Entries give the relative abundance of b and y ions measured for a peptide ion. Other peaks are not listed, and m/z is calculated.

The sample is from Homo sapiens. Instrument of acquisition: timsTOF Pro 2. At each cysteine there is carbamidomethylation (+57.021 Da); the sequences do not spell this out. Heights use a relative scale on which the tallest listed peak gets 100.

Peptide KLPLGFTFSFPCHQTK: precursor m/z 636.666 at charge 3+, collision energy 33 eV
* mz[248.160]=33.9 [y(2)]
* mz[459.219]=48.7 [y(7)(2+)]
* mz[509.345]=10.6 [b(5)]
* mz[513.278]=37.6 [y(4)]
* mz[576.269]=33.9 [y(9)(2+)]
* mz[656.413]=22.2 [b(6)]
* mz[673.309]=37.0 [y(5)]
* mz[728.838]=46.0 [y(12)(2+)]
* mz[757.461]=60.3 [b(7)]
* mz[770.361]=100.0 [y(6)]
* mz[785.380]=39.2 [y(13)(2+)]
* mz[833.906]=82.0 [y(14)(2+)]
* mz[881.443]=57.1 [b(15)(2+)]
* mz[890.448]=32.8 [y(15)(2+)]
* mz[917.430]=40.2 [y(7)]
* mz[991.561]=31.7 [b(9)]
* mz[1004.462]=21.7 [y(8)]
* mz[1138.630]=42.3 [b(10)]
* mz[1151.530]=23.8 [y(9)]
* mz[1252.578]=29.1 [y(10)]
* mz[1456.668]=13.8 [y(12)]

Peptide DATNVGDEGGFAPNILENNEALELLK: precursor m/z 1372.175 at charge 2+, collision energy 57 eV
* mz[260.197]=92.6 [y(2)]
* mz[501.230]=74.6 [b(5)]
* mz[502.324]=78.7 [y(4)]
* mz[558.252]=88.5 [b(6)]
* mz[615.408]=30.3 [y(5)]
* mz[673.279]=43.4 [b(7)]
* mz[686.445]=70.5 [y(6)]
* mz[802.321]=82.0 [b(8)]
* mz[859.343]=66.4 [b(9)]
* mz[916.364]=100.0 [b(10)]
* mz[1043.573]=52.4 [y(9)]
* mz[1063.433]=41.0 [b(11)]
* mz[1134.470]=71.3 [b(12)]
* mz[1172.616]=59.0 [y(10)]
* mz[1285.700]=62.3 [y(11)]

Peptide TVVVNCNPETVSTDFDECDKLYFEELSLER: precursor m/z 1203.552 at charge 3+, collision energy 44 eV
* mz[300.192]=26.2 [b(3)]
* mz[304.162]=14.9 [y(2)]
* mz[399.260]=76.1 [b(4)]
* mz[417.246]=42.8 [y(3)]
* mz[504.278]=22.2 [y(4)]
* mz[513.303]=43.1 [b(5)]
* mz[593.293]=14.3 [y(9)(2+)]
* mz[617.362]=44.6 [y(5)]
* mz[673.334]=21.0 [b(6)]
* mz[713.882]=24.5 [y(11)(2+)]
* mz[746.404]=16.6 [y(6)]
* mz[771.396]=22.4 [y(12)(2+)]
* mz[787.377]=28.9 [b(7)]
* mz[884.429]=15.5 [b(8)]
* mz[1013.472]=14.3 [b(9)]
* mz[1022.515]=16.3 [y(8)]
* mz[1046.980]=37.3 [y(16)(2+)]
* mz[1104.494]=100.0 [y(17)(2+)]
* mz[1155.018]=38.8 [y(18)(2+)]
* mz[1185.579]=18.4 [y(9)]
* mz[1198.534]=30.6 [y(19)(2+)]
* mz[1212.538]=38.5 [b(21)(2+)]
* mz[1213.588]=23.9 [b(11)]
* mz[1248.068]=32.9 [y(20)(2+)]
* mz[1294.070]=5.8 [b(22)(2+)]
* mz[1298.592]=6.4 [y(21)(2+)]
* mz[1298.663]=12.5 [y(10)]
* mz[1411.639]=29.2 [y(23)(2+)]
* mz[1468.661]=46.7 [y(24)(2+)]
* mz[1548.676]=27.4 [y(25)(2+)]
* mz[1605.698]=22.2 [y(26)(2+)]
* mz[1653.247]=10.5 [b(28)(2+)]
* mz[1655.232]=17.8 [y(27)(2+)]